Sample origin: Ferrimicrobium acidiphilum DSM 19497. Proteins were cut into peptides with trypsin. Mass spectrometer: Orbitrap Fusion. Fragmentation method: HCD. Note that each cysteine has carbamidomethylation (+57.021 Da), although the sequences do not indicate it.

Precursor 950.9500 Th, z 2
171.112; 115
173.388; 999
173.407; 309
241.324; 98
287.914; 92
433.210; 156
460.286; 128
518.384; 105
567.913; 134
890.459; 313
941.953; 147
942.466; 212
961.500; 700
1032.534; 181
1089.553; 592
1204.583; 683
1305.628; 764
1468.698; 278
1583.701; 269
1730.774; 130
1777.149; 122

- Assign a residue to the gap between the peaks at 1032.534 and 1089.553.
  A difference of 57.019 is observed; it matches glycine (G), residue mass 57.021.

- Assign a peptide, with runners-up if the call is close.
  AVFDYTDGAADSEVTLAR
Chance of being right: 99%

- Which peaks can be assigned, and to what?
  y4 at 460.29 | y8 at 890.46 | y9 at 961.50 | y10 at 1032.53 | y11 at 1089.55 | y12 at 1204.58 | y13 at 1305.63 | y14 at 1468.70 | y15 at 1583.70 | y16 at 1730.77 | b2 at 171.11 | b4 at 433.21 | precursor-H2O++ at 941.95

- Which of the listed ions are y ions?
  y4, y8, y9, y10, y11, y12, y13, y14, y15 and y16.